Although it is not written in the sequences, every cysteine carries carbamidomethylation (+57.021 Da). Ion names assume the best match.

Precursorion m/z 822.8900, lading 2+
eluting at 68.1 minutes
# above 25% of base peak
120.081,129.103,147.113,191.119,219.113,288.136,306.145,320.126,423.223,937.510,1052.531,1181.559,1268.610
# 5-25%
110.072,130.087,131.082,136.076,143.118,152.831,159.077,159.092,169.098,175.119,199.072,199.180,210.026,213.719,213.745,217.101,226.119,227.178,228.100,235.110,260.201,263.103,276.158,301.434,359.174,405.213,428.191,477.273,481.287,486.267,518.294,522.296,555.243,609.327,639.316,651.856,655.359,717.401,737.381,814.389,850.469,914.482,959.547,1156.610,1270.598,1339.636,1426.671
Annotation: y(1) +K (147.113), y(2) +E (276.158), y(3) +F (423.223), y(4) +V (522.296), y(5) +S (609.327), y(6) +Q (737.381), y(7) +L (850.469), y(8) +S (937.510), y(9) +D (1052.531), y(10) +E (1181.559), y(11) +S (1268.610), y(12) +A (1339.636), y(13) +S (1426.671), b(2) +AF (219.113), b(3) +S (306.145), y(1)-H2O (129.103), y(1)-NH3 (130.087), y(3)-H2O (405.213), b(3)-H2O (288.136), b(4)-H2O (359.174), a(2) (191.119), precursor-NH3^2 (814.389), int. SA-CO (131.082), int. SA (159.077), int. FS (235.110), immonium F (120.081)
Likeliest peptide: AFSASEDSLQSVFEK (99%)
Mods: none
Formula: C72H109N17O27
Monoisotopic mass: 1643.7679 Da
Cleavages seen: 13 of 14
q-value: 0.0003
Measured neutral mass: 1643.765 Da
Order taken from the database: A1-F2

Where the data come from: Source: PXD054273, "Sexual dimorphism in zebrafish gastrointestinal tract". Sample: Danio rerio. Recorded for this sample: material: gastrointestinal tract. The proteins were cleaved with trypsin. MS2 spectra: HCD, acquired on Q Exactive HF.